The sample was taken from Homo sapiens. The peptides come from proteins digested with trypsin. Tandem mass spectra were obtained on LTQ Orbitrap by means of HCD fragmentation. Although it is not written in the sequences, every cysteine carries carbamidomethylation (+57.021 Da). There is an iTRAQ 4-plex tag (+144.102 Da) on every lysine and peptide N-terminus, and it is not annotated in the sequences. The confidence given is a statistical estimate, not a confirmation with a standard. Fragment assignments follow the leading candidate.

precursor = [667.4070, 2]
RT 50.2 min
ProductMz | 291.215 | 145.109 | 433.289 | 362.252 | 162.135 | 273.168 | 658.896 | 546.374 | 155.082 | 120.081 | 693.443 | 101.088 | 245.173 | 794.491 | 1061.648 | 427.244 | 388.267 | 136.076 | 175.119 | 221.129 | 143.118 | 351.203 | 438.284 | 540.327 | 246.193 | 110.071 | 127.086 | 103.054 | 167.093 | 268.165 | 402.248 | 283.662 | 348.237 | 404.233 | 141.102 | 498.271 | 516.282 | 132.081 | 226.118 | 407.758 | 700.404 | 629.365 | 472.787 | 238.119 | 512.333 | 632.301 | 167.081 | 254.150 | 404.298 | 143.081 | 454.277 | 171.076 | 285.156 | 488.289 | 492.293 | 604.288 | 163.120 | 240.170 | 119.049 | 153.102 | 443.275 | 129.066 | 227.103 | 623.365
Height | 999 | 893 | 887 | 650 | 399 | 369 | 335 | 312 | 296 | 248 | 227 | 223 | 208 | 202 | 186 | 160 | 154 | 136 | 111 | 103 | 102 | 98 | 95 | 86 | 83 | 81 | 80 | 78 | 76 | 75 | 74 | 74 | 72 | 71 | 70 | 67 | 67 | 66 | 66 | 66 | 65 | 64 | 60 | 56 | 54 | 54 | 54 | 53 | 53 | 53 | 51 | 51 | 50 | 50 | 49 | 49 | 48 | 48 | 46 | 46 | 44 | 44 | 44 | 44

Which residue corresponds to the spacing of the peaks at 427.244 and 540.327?
gap=113.083; residue=leucine or isoleucine (L/I); residue mass=113.084

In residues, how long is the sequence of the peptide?
Peptide length = 10 residues.

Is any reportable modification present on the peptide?
No, none to report.

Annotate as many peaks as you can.
291.22 (y1), 145.11 (whole tag), 433.29 (y3), 362.25 (y2), 273.17 (b1), 658.90 (precursor-NH3++), 546.37 (y4), 155.08 (int. PG), 120.08 (imm(F)), 693.44 (y5), 245.17 (a1), 794.49 (y6), 1061.65 (y9), 427.24 (b3), 540.33 (b4), 127.09 (int. PG-CO), 268.17 (int. PGI), 516.28 (int. PGITF), 629.37 (int. PGITFI), 512.33 (a4), 143.08 (int. AA), 623.37 (b5-H2O)

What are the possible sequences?
QPGITFIAAK [99%]

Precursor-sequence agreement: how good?
Error in ppm: -1.1 (calculated m/z 667.4077).